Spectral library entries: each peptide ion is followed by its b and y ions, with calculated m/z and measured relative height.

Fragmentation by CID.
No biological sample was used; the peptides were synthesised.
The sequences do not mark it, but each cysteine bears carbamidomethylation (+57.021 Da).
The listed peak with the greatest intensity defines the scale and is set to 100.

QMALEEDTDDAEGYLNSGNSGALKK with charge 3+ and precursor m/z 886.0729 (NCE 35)
331.143 3 b3
431.243 2 y9²⁺
444.228 3 b4
488.265 3 y10²⁺
516.350 1 y5
544.807 2 y11²⁺
573.270 2 b5
603.382 2 y6
626.338 3 y12²⁺
654.849 5 y13²⁺
702.313 2 b6
717.425 3 y7
719.370 4 y14²⁺
754.889 13 y15²⁺
774.447 4 y8
812.402 14 y16²⁺
817.340 2 b7
861.479 7 y9
869.916 19 y17²⁺
918.387 1 b8
920.440 19 y18²⁺
975.522 8 y10
977.953 38 y19²⁺
1033.414 14 b9
1042.474 100 y20²⁺
1088.606 8 y11
1106.996 84 y21²⁺
1148.441 2 b10
1163.538 21 y22²⁺
1199.056 46 y23²⁺
1219.478 1 b11
1251.669 2 y12
1255.553 4 b24²⁺
1264.577 2 y24²⁺
1308.691 2 y13

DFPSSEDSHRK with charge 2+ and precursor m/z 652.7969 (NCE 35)
263.103 2 b2
303.214 1 y2
429.707 2 y7²⁺
440.273 2 y3
473.223 3 y8²⁺
521.749 94 y9²⁺
527.305 12 y4
579.744 5 b10²⁺
595.283 100 y10²⁺
642.332 4 y5
771.374 2 y6
778.289 2 b7
858.406 4 y7
945.438 5 y8
1002.380 1 b9
1042.491 8 y9
1158.481 1 b10

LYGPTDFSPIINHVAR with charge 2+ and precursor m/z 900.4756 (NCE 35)
345.224 3 y3
460.277 2 y8²⁺
482.283 11 y4
532.277 1 b5
577.327 5 y10²⁺
596.326 33 y5
634.841 4 y11²⁺
647.304 10 b6
685.365 2 y12²⁺
709.410 20 y6
733.891 44 y13²⁺
762.402 94 y14²⁺
777.901 3 b14²⁺
794.372 9 b7
822.494 3 y7
843.934 21 y15²⁺
881.404 10 b8
919.547 100 y8
1006.579 68 y9
1091.541 6 b10
1153.648 50 y10
1204.625 9 b11
1268.675 12 y11
1318.668 3 b12
1369.722 3 y12
1455.727 4 b13
1466.775 2 y13
1523.797 5 y14
1554.795 5 b14
1625.832 5 b15

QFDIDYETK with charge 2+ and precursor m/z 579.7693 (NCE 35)
248.160 12 y2
276.134 4 b2
377.203 8 y3
391.161 1 b3
442.206 1 y7²⁺
504.245 2 b4
540.266 22 y4
619.272 2 b5
655.293 100 y5
768.377 9 y6
883.404 19 y7
911.378 3 b7

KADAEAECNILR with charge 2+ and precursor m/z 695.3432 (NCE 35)
200.139 2 b2
288.203 6 y2
315.166 13 b3
358.167 2 b7²⁺
386.203 5 b4
401.287 5 y3
515.330 23 y4
551.745 2 b10²⁺
586.283 9 b6
631.296 4 y11²⁺
675.361 43 y5
715.326 10 b7
804.403 46 y6
875.440 100 y7
989.399 4 b9
1004.483 45 y8
1075.520 55 y9
1102.483 9 b10
1190.547 54 y10
1215.567 12 b11
1261.584 51 y11

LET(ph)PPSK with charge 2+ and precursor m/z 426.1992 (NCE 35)
147.113 2 y1
234.145 3 y2
243.134 51 b2
331.198 11 y3
369.657 3 y6²⁺
609.264 100 y5
705.286 2 b6
738.307 30 y6

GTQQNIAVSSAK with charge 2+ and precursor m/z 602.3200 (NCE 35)
218.150 3 y2
287.135 4 b3
305.182 15 y3
392.214 100 y4
415.194 9 b4
491.282 33 y5
523.285 97 y10²⁺
529.237 12 b5
562.320 87 y6
573.809 5 y11²⁺
642.321 26 b6
675.404 28 y7
713.358 12 b7
789.446 50 y8
812.426 60 b8
899.458 16 b9
917.505 52 y9
986.490 4 b10
1045.564 6 y10
1057.527 5 b11

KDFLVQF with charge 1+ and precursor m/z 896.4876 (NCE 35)
294.145 3 y2
391.198 6 b3
393.213 2 y3
504.282 16 b4
603.350 100 b5
653.366 5 y5
731.409 55 b6
768.393 2 y6

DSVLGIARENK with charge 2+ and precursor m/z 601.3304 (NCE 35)
203.066 3 b2
261.156 12 y2
302.135 16 b3
390.198 1 y3
394.225 8 y7²⁺
415.219 5 b4
450.767 37 y8²⁺
471.256 1 b9²⁺
472.240 13 b5
500.301 18 y9²⁺
528.278 2 b10²⁺
543.817 67 y10²⁺
546.299 11 y4
585.324 5 b6
617.337 39 y5
730.421 16 y6
787.442 100 y7
812.462 6 b8
900.526 31 y8
941.505 26 b9
999.595 1 y9
1055.548 10 b10